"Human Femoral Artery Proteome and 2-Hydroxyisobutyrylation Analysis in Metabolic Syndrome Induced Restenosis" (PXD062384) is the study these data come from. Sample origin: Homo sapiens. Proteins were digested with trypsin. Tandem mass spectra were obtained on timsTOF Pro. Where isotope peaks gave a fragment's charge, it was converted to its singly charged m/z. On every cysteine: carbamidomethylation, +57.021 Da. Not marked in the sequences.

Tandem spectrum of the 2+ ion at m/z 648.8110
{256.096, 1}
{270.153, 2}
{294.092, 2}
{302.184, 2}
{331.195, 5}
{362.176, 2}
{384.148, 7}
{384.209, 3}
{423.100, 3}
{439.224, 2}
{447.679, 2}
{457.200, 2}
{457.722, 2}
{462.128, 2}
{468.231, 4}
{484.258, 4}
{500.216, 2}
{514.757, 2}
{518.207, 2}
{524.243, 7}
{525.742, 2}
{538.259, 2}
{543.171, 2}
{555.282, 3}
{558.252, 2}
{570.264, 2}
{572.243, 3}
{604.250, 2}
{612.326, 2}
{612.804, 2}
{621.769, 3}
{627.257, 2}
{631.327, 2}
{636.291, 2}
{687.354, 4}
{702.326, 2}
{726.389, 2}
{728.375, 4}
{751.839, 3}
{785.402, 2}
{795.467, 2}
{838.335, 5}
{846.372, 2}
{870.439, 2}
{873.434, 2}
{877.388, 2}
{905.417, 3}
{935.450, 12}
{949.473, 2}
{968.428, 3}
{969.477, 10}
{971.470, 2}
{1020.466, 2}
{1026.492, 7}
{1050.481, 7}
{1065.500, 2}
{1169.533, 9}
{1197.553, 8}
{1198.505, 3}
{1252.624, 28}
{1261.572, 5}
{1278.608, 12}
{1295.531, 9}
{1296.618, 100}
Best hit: VFDPQNDKPSK and a sodium ion in place of a proton (+21.982 Da), position not fixed by the fragments - uncertain
Neutral mass: 1295.607 Da
Peak assignments:
{256.096, 1} (n/a)
{270.153, 2} (n/a)
{294.092, 2} (n/a)
{302.184, 2} (n/a)
{331.195, 5} (y3)
{362.176, 2} (b3)
{384.148, 7} (n/a)
{384.209, 3} (n/a)
{423.100, 3} (n/a)
{439.224, 2} (n/a)
{447.679, 2} (n/a)
{457.200, 2} (n/a)
{457.722, 2} (n/a)
{462.128, 2} (n/a)
{468.231, 4} (y8++)
{484.258, 4} (n/a)
{500.216, 2} (n/a)
{514.757, 2} (n/a)
{518.207, 2} (n/a)
{524.243, 7} (n/a)
{525.742, 2} (y9++)
{538.259, 2} (n/a)
{543.171, 2} (n/a)
{555.282, 3} (n/a)
{558.252, 2} (n/a)
{570.264, 2} (b5-NH3)
{572.243, 3} (n/a)
{604.250, 2} (n/a)
{612.326, 2} (n/a)
{612.804, 2} (n/a)
{621.769, 3} (n/a)
{627.257, 2} (n/a)
{631.327, 2} (n/a)
{636.291, 2} (n/a)
{687.354, 4} (n/a)
{702.326, 2} (n/a)
{726.389, 2} (n/a)
{728.375, 4} (n/a)
{751.839, 3} (n/a)
{785.402, 2} (n/a)
{795.467, 2} (n/a)
{838.335, 5} (b7)
{846.372, 2} (n/a)
{870.439, 2} (n/a)
{873.434, 2} (n/a)
{877.388, 2} (n/a)
{905.417, 3} (n/a)
{935.450, 12} (y8)
{949.473, 2} (n/a)
{968.428, 3} (n/a)
{969.477, 10} (n/a)
{971.470, 2} (n/a)
{1020.466, 2} (n/a)
{1026.492, 7} (n/a)
{1050.481, 7} (y9)
{1065.500, 2} (n/a)
{1169.533, 9} (n/a)
{1197.553, 8} (y10)
{1198.505, 3} (n/a)
{1252.624, 28} (n/a)
{1261.572, 5} (n/a)
{1278.608, 12} (n/a)
{1295.531, 9} (n/a)
{1296.618, 100} (precursor)